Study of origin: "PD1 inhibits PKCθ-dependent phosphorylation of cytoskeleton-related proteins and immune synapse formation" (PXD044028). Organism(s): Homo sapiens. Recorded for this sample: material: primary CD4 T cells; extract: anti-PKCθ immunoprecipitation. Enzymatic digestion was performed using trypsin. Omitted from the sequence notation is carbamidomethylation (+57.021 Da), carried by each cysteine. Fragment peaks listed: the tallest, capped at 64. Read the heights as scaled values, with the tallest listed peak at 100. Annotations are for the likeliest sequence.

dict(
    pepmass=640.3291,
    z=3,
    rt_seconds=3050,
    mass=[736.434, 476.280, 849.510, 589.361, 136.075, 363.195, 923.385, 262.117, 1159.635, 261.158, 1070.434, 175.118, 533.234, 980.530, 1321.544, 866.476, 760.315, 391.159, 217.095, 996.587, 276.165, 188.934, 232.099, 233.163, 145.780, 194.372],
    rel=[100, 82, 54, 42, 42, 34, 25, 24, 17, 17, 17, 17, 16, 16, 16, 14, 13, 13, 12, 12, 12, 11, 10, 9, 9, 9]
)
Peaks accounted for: 175.118 (y1); 276.165 (y2); 363.195 (y3); 476.280 (y4); 589.361 (y5); 736.434 (y6); 849.510 (y7); 996.587 (y8); 1159.635 (y9); 262.117 (b2); 391.159 (b3); 760.315 (b7); 923.385 (b8); 1070.434 (b9); 233.163 (int. FI-CO); 261.158 (int. FI); 533.234 (int. PGSQY); 136.075 (immonium Y)
Possible peptides: {"FNEPGSQYFIFLLSTR": "high, 99%"}
Mods: none | Molecular formula: C91H131N21O25 | Theoretical neutral mass: 1917.9625 Da | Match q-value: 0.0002 | Taxon: Homo sapiens | Observed mass: 1917.965 Da | Residues the ladder does not order: F1-N2, P4-Q7